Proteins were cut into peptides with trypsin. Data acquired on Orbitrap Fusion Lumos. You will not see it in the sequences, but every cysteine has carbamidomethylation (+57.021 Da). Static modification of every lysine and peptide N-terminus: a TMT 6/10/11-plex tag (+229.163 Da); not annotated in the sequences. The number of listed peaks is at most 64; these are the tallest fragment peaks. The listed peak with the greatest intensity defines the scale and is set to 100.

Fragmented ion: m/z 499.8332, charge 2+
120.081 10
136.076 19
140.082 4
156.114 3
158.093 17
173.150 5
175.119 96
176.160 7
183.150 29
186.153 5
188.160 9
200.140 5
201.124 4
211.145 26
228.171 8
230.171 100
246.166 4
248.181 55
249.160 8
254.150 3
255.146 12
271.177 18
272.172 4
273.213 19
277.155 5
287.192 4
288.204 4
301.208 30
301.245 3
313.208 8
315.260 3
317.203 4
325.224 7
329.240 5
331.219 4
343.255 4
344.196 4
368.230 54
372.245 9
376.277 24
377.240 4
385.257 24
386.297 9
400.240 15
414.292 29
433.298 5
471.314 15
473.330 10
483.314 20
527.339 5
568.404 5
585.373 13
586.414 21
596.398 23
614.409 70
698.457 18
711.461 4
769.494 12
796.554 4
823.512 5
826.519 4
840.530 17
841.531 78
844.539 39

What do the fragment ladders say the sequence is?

Neutral precursor mass: 997.652 Da, from m/z 499.8332 at charge 2+.

y ladder, starting at 19.018 for water plus a proton, read from the C-terminus:
y1 175.119: +156.101 = R
y2 288.204: +113.085 = L/I
y3 385.257: +97.053 = P
y5 585.373: +200.116 = a gap that may be L/I + S, or T + V (this step gives no order)
y6 698.457: +113.084 = L/I
From the final y ion to the full peptide (MH+): 300.20 = A with the terminal +229.16

We read the b series from the N-terminus, starting from a proton (1.007):
b1 301.208: +300.201 = A with the terminal +229.16
b2 414.292: +113.084 = L/I
b4 614.409: +200.117 = a gap that may be L/I + S, or T + V (this step gives no order)
b5 711.461: +97.052 = P
End of the b ladder to MH+ - H2O: 269.19 = a gap that may be L/I + R (this step gives no order)

What the steps support is AL[200.117 Da]PLR; they leave the rest open. L = Leu or Ile.

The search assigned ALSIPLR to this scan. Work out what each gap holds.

The gap of 200.117 is SI, calculated 200.116.
The peptide's calculated mass is 997.649 Da.

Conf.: 90%
Fragment matches:
y1-NH3: 158.093
y1: 175.119
internal-IP-CO: 183.150
internal-LS: 201.124
internal-IP: 211.145
tag ion: 230.171
y2-NH3: 271.177
a1: 273.213
y2: 288.204
b1: 301.208
y3-NH3: 368.230
y3: 385.257
a2: 386.297
b2: 414.292
a3: 473.330
b3-H2O: 483.314
y5: 585.373
a4: 586.414
b4-H2O: 596.398
b4: 614.409
y6: 698.457
b5: 711.461